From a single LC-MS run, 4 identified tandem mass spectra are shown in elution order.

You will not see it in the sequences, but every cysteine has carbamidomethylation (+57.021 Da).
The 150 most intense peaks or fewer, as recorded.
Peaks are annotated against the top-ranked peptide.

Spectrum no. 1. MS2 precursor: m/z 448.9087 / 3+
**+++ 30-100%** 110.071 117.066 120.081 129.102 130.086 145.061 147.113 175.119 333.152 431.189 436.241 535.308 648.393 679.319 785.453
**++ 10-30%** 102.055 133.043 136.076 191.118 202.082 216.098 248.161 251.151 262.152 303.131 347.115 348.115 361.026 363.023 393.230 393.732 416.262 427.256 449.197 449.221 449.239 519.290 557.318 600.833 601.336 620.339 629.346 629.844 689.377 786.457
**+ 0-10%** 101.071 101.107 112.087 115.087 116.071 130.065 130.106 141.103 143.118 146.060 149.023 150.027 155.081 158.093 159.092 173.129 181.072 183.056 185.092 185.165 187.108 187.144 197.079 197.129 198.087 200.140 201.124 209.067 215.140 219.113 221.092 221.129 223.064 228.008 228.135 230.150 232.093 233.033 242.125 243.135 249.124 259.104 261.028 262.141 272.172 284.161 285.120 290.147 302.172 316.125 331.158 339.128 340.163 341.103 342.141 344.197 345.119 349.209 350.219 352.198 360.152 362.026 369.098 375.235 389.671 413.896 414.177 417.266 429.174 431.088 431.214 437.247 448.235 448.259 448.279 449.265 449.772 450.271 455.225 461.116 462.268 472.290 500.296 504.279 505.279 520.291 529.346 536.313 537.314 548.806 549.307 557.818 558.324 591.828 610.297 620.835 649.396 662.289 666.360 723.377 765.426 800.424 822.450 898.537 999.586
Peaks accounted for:
mz,ion
147.11,y1 +K
248.16,y2 +T
349.21,y3 +T
436.24,y4 +S
535.31,y5 +V
648.39,y6 +L
785.45,y7 +H
393.23,y7 2+
898.54,y8 +L
999.59,y9 +T
500.30,y9 2+
557.32,y10 2+ +N
600.83,y11 2+ +S
629.35,y12 2+ +G
145.06,b2 +SG
232.09,b3 +S
129.10,y1-H2O
130.09,y1-NH3
230.15,y2-H2O
116.07,y2-NH3 2+
548.81,y10-NH3 2+
591.83,y11-H2O 2+
620.34,y12-H2O 2+
429.17,b5-H2O
679.32,b7-H2O
340.16,b7-H2O 2+
117.07,a2
187.11,internal-VS
187.14,internal-TL-CO
197.13,internal-TL-H2O
198.09,internal-NT-H2O
202.08,internal-SN
215.14,internal-TL
216.10,internal-NT
251.15,internal-LH
259.10,internal-GSN
285.12,internal-SNT-H2O
303.13,internal-SNT
350.22,internal-HLV
352.20,internal-TLH
360.15,internal-GSNT
101.11,immonium K
110.07,immonium H
130.11,y1-H2O M+1
393.73,y7 2+ M+1
437.25,y4 M+1
536.31,y5 M+1
537.31,y5 M+2
549.31,y10-NH3 2+ M+1
557.82,y10 2+ M+1
558.32,y10 2+ M+2
601.34,y11 2+ M+1
629.84,y12 2+ M+1
649.40,y6 M+1
786.46,y7 M+1
Interpretation: SGSNTLHLVSTTK (high)

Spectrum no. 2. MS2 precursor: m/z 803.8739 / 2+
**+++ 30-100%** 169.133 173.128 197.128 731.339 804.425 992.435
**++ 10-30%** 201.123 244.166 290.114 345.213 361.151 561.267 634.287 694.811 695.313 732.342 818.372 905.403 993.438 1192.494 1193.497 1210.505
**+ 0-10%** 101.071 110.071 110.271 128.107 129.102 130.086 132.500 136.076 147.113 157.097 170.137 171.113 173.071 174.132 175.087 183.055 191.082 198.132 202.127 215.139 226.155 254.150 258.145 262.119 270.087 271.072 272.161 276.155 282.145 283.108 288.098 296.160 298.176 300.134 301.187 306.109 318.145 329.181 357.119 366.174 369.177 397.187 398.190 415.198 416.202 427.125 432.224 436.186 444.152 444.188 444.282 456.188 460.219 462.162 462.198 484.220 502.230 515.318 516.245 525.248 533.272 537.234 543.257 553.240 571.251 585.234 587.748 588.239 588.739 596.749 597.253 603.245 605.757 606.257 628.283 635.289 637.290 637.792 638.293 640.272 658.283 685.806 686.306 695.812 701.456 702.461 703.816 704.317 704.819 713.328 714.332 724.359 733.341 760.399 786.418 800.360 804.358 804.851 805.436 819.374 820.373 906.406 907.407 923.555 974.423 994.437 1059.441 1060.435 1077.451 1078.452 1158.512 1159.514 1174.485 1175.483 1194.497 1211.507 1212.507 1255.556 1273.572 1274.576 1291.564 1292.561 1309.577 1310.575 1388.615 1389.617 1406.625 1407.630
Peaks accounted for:
mz,ion
147.11,y1 +K
276.16,y2 +E
436.19,y3 +C
537.23,y4 +T
634.29,y5 +P
731.34,y6 +P
818.37,y7 +S
905.40,y8 +S
992.44,y9 +S
1210.51,y10 +W(+31.99)
605.76,y10 2+
1309.58,y11 +V
1406.63,y12 +P
703.82,y12 2+
201.12,b2 +TV
298.18,b3 +P
129.10,y1-H2O
130.09,y1-NH3
258.15,y2-H2O
713.33,y6-H2O
800.36,y7-H2O
974.42,y9-H2O
1192.49,y10-H2O
596.75,y10-H2O 2+
1291.56,y11-H2O
1388.62,y12-H2O
694.81,y12-H2O 2+
173.13,a2
169.13,internal-VP-CO
197.13,internal-VP
282.15,internal-SPP
288.10,internal-W(+31.99)S-H2O
296.16,internal-PPT
306.11,internal-W(+31.99)S
318.15,internal-VW(+31.99)
369.18,internal-SSPP
415.20,internal-PVW(+31.99)
456.19,internal-PPTC
502.23,internal-PVW(+31.99)S
585.23,internal-PPTCE
170.14,internal-VP-CO M+1
174.13,a2 M+1
198.13,internal-VP M+1
202.13,b2 M+1
416.20,internal-PVW(+31.99) M+1
597.25,y10-H2O 2+ M+1
606.26,y10 2+ M+1
635.29,y5 M+1
695.31,y12-H2O 2+ M+1
695.81,y12-H2O 2+ M+2
704.32,y12 2+ M+1
704.82,y12 2+ M+2
714.33,y6-H2O M+1
732.34,y6 M+1
733.34,y6 M+2
819.37,y7 M+1
820.37,y7 M+2
906.41,y8 M+1
907.41,y8 M+2
993.44,y9 M+1
994.44,y9 M+2
1193.50,y10-H2O M+1
1194.50,y10-H2O M+2
1211.51,y10 M+1
1212.51,y10 M+2
1292.56,y11-H2O M+1
1310.58,y11 M+1
1389.62,y12-H2O M+1
1407.63,y12 M+1
Interpretation: TVPVW(+31.99)SSSPPTCEK (fairly high)

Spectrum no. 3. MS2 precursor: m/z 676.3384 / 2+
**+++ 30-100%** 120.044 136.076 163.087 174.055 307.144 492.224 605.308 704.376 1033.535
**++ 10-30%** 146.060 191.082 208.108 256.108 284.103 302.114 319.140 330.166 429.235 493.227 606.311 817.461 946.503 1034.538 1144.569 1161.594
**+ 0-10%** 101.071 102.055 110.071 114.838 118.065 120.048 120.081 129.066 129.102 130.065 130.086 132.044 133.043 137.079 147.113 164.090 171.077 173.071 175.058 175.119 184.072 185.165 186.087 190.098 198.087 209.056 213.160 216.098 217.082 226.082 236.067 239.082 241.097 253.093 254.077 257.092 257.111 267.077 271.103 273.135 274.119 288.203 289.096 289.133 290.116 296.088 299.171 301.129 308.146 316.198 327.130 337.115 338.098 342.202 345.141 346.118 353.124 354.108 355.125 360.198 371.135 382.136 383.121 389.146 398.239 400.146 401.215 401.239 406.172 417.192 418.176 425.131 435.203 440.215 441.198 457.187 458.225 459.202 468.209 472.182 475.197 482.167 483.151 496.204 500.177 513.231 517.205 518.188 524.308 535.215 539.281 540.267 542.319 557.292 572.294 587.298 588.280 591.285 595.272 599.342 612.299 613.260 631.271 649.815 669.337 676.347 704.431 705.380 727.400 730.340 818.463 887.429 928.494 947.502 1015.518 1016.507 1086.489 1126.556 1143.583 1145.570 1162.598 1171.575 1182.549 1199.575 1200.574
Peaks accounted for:
mz,ion
147.11,y1 +K
307.14,y2 +C
435.20,y3 +Q
492.22,y4 +G
605.31,y5 +I
704.38,y6 +V
817.46,y7 +I
946.50,y8 +E
1033.54,y9 +S
1161.59,y10 +Q
319.14,b2 +W(+3.99)Q
406.17,b3 +S
535.22,b4 +E
129.10,y1-H2O
130.09,y1-NH3
289.13,y2-H2O
290.12,y2-NH3
417.19,y3-H2O
418.18,y3-NH3
475.20,y4-NH3
588.28,y5-NH3
928.49,y8-H2O
1015.52,y9-H2O
1016.51,y9-NH3
1143.58,y10-H2O
1144.57,y10-NH3
572.29,y10-H2O 2+
301.13,b2-H2O
302.11,b2-NH3
389.15,b3-NH3
517.21,b4-H2O
518.19,b4-NH3
631.27,b5-NH3
730.34,b6-NH3
163.09,a1
185.17,internal-IV-CO
186.09,internal-GQ
198.09,internal-QS-H2O
213.16,internal-IV
216.10,internal-QS
217.08,internal-SE
289.10,internal-QC
299.17,internal-IGQ
327.13,internal-QSE-H2O
330.17,internal-SEI
342.20,internal-EIV
345.14,internal-QSE
346.12,internal-GQC
398.24,internal-VIGQ
429.24,internal-SEIV
458.23,internal-QSEI
459.20,internal-IGQC
101.07,immonium Q
102.06,immonium E
133.04,immonium C(cam)
164.09,a1 M+1
308.15,y2 M+1
493.23,y4 M+1
606.31,y5 M+1
705.38,y6 M+1
818.46,y7 M+1
947.50,y8 M+1
1034.54,y9 M+1
1145.57,y10-NH3 M+1
1162.60,y10 M+1
Interpretation: W(+3.99)QSEIVIGQCK (fairly high)

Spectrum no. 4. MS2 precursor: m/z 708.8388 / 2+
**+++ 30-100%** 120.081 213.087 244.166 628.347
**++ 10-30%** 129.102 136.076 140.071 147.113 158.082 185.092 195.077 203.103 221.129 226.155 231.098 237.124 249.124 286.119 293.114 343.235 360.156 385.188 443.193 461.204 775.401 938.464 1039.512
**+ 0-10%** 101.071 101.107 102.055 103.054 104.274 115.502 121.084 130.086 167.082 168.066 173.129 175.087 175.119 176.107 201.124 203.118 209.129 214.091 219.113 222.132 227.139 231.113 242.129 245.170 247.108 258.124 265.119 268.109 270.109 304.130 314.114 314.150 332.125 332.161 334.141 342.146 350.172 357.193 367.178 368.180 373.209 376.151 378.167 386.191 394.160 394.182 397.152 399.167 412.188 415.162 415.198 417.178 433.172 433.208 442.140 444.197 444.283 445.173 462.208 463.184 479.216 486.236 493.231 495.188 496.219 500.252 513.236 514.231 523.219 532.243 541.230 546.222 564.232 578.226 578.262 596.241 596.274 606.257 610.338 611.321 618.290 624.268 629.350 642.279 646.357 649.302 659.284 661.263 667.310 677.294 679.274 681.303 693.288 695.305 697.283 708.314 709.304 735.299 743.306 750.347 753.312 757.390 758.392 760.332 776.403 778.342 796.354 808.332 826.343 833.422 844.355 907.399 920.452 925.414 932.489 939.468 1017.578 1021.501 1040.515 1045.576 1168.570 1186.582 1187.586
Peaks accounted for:
mz,ion
147.11,y1 +K
244.17,y2 +P
343.24,y3 +V
444.28,y4 +T
646.36,y5 +W(+15.99)
775.40,y6 +E
938.46,y7 +Y
1039.51,y8 +T
1186.58,y9 +F
231.10,b2 +ET
378.17,b3 +F
479.22,b4 +T
642.28,b5 +Y
129.10,y1-H2O
130.09,y1-NH3
226.16,y2-H2O
227.14,y2-NH3
628.35,y5-H2O
757.39,y6-H2O
920.45,y7-H2O
1021.50,y8-H2O
1168.57,y9-H2O
213.09,b2-H2O
360.16,b3-H2O
461.20,b4-H2O
624.27,b5-H2O
753.31,b6-H2O
102.06,a1
203.10,a2
350.17,a3
173.13,internal-TV-CO
201.12,internal-TV
221.13,internal-TF-CO
231.11,internal-TF-H2O
237.12,internal-TY-CO
247.11,internal-TY-H2O
249.12,internal-TF
265.12,internal-TY
286.12,internal-W(+15.99)T-H2O
293.11,internal-YE
304.13,internal-W(+15.99)T
314.11,internal-EW(+15.99)-H2O
332.13,internal-EW(+15.99)
376.15,internal-TYE-H2O
394.16,internal-TYE
412.19,internal-FTY
415.16,internal-EW(+15.99)T-H2O
433.17,internal-EW(+15.99)T
495.19,internal-YEW(+15.99)
500.25,internal-W(+15.99)TVP
513.24,internal-TFTY
532.24,internal-EW(+15.99)TV
541.23,internal-FTYE
596.24,internal-TYEW(+15.99)
101.11,immonium K
120.08,immonium F
136.08,immonium Y
121.08,immonium F M+1
214.09,b2-H2O M+1
222.13,internal-TF-CO M+1
245.17,y2 M+1
462.21,b4-H2O M+1
629.35,y5-H2O M+1
758.39,y6-H2O M+1
776.40,y6 M+1
939.47,y7 M+1
1040.52,y8 M+1
1187.59,y9 M+1
Interpretation: ETFTYEW(+15.99)TVPK (fairly high)

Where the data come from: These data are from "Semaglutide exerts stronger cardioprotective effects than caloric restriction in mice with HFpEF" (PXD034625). Sample from Mus musculus. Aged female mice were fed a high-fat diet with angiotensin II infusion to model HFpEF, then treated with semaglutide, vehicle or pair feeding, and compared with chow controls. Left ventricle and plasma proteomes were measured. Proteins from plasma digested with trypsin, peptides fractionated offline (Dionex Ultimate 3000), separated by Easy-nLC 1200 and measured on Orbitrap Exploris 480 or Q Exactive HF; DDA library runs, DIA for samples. Experimental condition: material: blood plasma. Proteolysis: trypsin. Fragmentation | HCD.